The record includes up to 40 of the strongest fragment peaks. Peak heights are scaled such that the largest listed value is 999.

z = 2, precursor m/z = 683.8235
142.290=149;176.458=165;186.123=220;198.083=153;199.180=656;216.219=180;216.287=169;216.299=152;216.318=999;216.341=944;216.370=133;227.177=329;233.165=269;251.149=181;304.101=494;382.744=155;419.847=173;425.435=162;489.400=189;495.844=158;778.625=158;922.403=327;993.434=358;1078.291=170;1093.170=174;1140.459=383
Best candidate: ILM[Oxidation]ATDLDSEDK - 90%
Molecular formula: C56H95N13O24S
Calculated monoisotopic mass: 1365.6334 Da
Error: -0.7 ppm
Explained intensity: 27%
Source protein: FRAS1-related extracellular matrix protein 2 (FREM2, F1MFH3)
Position in protein: 1326-1337
Residues whose order the peaks leave open: T5-K12
Assignments:
- 922.403: y8
- 993.434: y9 +A
- 1140.459: y10 +M[Oxidation]
- 227.177: b2 +IL
- 199.180: a2

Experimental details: The material is from Bos taurus. Proteins were digested with trypsin. MS/MS on Q Exactive HF, fragmentation by HCD.